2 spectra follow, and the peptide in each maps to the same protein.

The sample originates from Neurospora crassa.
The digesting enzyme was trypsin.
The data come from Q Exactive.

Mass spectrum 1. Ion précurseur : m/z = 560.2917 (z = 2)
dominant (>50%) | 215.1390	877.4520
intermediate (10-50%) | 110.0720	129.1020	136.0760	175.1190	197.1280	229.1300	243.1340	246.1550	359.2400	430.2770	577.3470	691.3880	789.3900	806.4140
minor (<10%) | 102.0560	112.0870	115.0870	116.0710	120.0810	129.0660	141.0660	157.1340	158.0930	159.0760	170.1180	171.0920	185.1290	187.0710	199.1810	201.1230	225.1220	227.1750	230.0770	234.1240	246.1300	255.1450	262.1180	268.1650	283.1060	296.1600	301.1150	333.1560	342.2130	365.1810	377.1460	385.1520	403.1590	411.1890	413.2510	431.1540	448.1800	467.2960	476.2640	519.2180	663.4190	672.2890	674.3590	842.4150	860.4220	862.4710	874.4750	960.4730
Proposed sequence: ELADNFALAR
Conf.: 99%
Close rivals: n/a
Matched peaks:
| m/z | ion |
|---|---|
| 102.06 | a(1) |
| 112.09 | immonium R-NH3 |
| 120.08 | immonium F |
| 157.13 | internal LA-CO |
| 158.09 | y(1)-NH3 |
| 159.08 | internal AD-CO |
| 175.12 | y(1) |
| 185.13 | internal LA |
| 187.07 | internal AD |
| 215.14 | a(2) |
| 225.12 | b(2)-H2O |
| 229.13 | y(2)-NH3 |
| 230.08 | internal DN |
| 234.12 | internal NF-CO |
| 243.13 | b(2) |
| 246.16 | y(2) |
| 262.12 | internal NF |
| 296.16 | b(3)-H2O |
| 301.12 | internal ADN |
| 333.16 | internal NFA |
| 342.21 | y(3)-NH3 |
| 359.24 | y(3) |
| 377.15 | internal DNF |
| 411.19 | b(4)-H2O |
| 413.25 | y(4)-NH3 |
| 430.28 | y(4) |
| 448.18 | internal ADNF |
| 577.35 | y(5) |
| 674.36 | y(6)-NH3 |
| 691.39 | y(6) |
| 789.39 | y(7)-NH3 |
| 806.41 | y(7) |
| 860.42 | y(8)-NH3 |
| 877.45 | y(8) |

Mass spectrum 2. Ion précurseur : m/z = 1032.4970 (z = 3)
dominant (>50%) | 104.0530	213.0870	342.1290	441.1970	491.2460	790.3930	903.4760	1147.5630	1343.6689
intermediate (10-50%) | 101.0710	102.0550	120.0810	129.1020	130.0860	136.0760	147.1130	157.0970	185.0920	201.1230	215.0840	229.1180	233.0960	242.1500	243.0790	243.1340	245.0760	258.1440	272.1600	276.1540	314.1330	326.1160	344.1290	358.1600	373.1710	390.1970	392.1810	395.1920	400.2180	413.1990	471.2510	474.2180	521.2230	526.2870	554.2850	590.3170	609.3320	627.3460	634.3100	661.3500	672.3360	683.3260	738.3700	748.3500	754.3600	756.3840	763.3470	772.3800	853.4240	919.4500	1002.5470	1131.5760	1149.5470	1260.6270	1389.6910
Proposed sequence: TGLQAGVEYLDLEMTMPDEVIEAVTNEK
Conf.: 99%
Close rivals: n/a
Matched peaks:
| m/z | ion |
|---|---|
| 101.07 | immonium Q |
| 102.06 | immonium E |
| 104.05 | immonium M |
| 129.10 | y(1)-H2O |
| 130.09 | y(1)-NH3 |
| 136.08 | immonium Y |
| 147.11 | y(1) |
| 157.10 | internal GV |
| 185.09 | internal PD-CO |
| 201.12 | internal VT |
| 213.09 | internal PD |
| 215.08 | internal MT-H2O |
| 229.12 | internal VE |
| 233.10 | internal MT |
| 242.15 | internal LQ |
| 243.13 | internal LE |
| 245.08 | internal DE |
| 258.14 | y(2)-H2O |
| 272.16 | b(3) |
| 276.15 | y(2) |
| 342.13 | internal PDE |
| 344.13 | internal MPD |
| 358.16 | internal DLE |
| 373.17 | y(3)-NH3 |
| 390.20 | y(3) |
| 392.18 | internal VEY |
| 400.22 | b(4) |
| 441.20 | internal PDEV |
| 471.25 | b(5) |
| 474.22 | y(4)-NH3 |
| 491.25 | y(4) |
| 521.22 | internal EYLD |
| 554.29 | internal PDEVI |
| 590.32 | y(5) |
| 609.33 | b(7)-H2O |
| 627.35 | b(7) |
| 661.35 | y(6) |
| 672.34 | y(12)^2 |
| 683.33 | internal PDEVIE |
| 738.37 | b(8)-H2O |
| 756.38 | b(8) |
| 772.38 | y(7)-H2O |
| 790.39 | y(7) |
| 903.48 | y(8) |
| 919.45 | b(9) |
| 1002.55 | y(9) |
| 1131.58 | y(10) |
| 1147.56 | b(11) |
| 1260.63 | b(12) |
| 1343.67 | y(12) |
| 1389.69 | b(13) |

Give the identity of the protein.
Pentafunctional AROM polypeptide (aro-1, Q8X071).